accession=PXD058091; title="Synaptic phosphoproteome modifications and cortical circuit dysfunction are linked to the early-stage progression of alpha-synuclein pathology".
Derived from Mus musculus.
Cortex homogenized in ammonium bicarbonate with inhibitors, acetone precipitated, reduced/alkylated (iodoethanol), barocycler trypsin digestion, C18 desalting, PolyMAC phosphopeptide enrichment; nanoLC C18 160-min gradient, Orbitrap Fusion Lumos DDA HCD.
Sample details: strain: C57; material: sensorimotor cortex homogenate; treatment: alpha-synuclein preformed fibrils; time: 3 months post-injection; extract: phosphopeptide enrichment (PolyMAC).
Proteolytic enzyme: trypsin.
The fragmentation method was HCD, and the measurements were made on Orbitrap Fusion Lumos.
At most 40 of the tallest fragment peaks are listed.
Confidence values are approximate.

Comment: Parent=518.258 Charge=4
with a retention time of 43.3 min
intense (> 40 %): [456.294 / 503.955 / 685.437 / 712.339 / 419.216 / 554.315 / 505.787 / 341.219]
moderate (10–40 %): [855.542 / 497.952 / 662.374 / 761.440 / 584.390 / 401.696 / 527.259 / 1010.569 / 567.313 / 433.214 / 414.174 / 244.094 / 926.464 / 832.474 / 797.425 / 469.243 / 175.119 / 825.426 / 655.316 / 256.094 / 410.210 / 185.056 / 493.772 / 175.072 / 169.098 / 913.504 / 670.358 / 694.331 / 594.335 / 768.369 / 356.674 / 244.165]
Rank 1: DQLRDAS(ph)PPPAFKPEPPK (confidence 90%)
Formula: C90H141N24O30P; Matched intensity: 24%; Backbone bonds with an ion: 6 of 17; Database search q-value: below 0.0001; Protein: Tight junction protein 2 (Tjp2, Q9Z0U1); Protein positions: 962-979; Organism: Mus musculus
Ion assignments: b2+ at 244.09; y2+ at 244.17; y3+ at 341.22; b8-H3PO4++ at 433.21; y9++ at 505.79; y10++ at 554.32; y5+ at 567.31; PAFKPE internal at 670.36; b7-H3PO4+ at 768.37; y9+ at 1010.57